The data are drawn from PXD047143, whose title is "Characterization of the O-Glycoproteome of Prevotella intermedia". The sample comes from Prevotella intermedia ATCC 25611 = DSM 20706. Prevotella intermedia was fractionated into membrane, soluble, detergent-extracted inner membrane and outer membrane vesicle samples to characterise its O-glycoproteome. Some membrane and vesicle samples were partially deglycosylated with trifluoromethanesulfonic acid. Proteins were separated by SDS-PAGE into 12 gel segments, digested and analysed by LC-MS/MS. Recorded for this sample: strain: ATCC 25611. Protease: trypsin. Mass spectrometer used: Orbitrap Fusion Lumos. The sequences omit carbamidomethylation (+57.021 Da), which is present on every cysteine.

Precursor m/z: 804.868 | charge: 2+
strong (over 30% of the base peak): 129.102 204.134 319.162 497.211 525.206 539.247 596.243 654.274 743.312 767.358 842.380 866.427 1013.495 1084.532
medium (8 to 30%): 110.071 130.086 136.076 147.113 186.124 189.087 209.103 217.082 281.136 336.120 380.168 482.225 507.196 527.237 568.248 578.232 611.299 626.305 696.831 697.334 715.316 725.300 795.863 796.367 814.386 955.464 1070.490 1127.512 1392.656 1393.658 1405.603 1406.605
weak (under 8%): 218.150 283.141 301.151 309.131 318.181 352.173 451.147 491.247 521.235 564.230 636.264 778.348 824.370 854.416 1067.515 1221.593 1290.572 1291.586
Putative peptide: SEGGGHAFVIDGYDGK (almost certain, 99%)
Theoretical neutral mass: 1607.7216 Da
Share of listed intensity explained: 93%
Cleavages seen: 12 of 15
Neutral mass: 1607.721 Da
Peak identities:
- 147.11: y1+
- 204.13: y2+
- 319.16: y3+
- 482.23: y4+
- 539.25: y5+
- 654.27: y6+
- 767.36: y7+
- 866.43: y8+
- 1013.50: y9+
- 1084.53: y10+
- 1221.59: y11+
- 611.30: y11++
- 1392.66: y14+
- 696.83: y14++
- 217.08: b2+
- 525.21: b6+
- 596.24: b7+
- 743.31: b8+
- 842.38: b9+
- 955.46: b10+
- 1070.49: b11+
- 1127.51: b12+
- 1290.57: b13+
- 1405.60: b14+
- 129.10: y1-H2O+
- 130.09: y1-NH3+
- 186.12: y2-H2O+
- 301.15: y3-H2O+
- 521.24: y5-H2O+
- 636.26: y6-H2O+
- 1067.52: y10-NH3+
- 507.20: b6-H2O+
- 578.23: b7-H2O+
- 725.30: b8-H2O+
- 824.37: b9-H2O+
- 189.09: a2+
- 497.21: a6+
- 568.25: a7+
- 715.32: a8+
- 814.39: a9+
- 795.86: precursor-H2O++
- 209.10: int. HA
- 309.13: int. GGGH
- 318.18: int. AFV
- 336.12: int. DGY
- 451.15: int. DGYD
- 110.07: H immonium
- 136.08: Y immonium
- 697.33: y14++ isotope
- 796.37: precursor-H2O++ isotope
- 1291.59: b13+ isotope
- 1393.66: y14+ isotope
- 1406.61: b14+ isotope